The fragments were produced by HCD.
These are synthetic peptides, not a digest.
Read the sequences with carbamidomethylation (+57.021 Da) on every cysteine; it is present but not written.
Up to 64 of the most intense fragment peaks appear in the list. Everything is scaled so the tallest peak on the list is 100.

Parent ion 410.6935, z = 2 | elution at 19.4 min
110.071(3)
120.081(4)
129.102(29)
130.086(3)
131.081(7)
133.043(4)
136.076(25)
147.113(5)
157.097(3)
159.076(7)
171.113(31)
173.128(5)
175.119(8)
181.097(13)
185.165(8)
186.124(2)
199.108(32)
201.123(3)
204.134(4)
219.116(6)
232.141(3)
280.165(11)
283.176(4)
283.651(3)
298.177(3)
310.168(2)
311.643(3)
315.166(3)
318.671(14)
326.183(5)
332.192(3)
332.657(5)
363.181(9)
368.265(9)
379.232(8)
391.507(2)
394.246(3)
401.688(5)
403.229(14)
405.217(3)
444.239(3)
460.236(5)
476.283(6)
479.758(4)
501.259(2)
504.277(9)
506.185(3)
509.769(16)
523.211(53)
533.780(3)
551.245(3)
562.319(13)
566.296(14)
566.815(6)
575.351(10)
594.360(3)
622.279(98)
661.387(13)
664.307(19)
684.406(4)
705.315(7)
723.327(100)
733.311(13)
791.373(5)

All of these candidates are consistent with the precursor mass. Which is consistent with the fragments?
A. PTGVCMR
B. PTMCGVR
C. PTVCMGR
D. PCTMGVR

C. How many b and y ions does each candidate match? 5 for A, 5 for B, 9 for C and 2 for D.

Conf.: 99%
What each peak is:
175.119	y1 +R
232.141	y2 +G
363.181	y3 +M
523.211	y4 +C
622.279	y5 +V
311.643	y5²⁺
723.327	y6 +T
199.108	b2 +PT
298.177	b3 +V
506.185	y4-NH3
705.315	y6-H2O
181.097	b2-H2O
280.165	b3-H2O
171.113	a2
401.688	precursor-H2O²⁺
173.128	TV-CO internal
201.123	TV internal
133.043	imm(C(cam))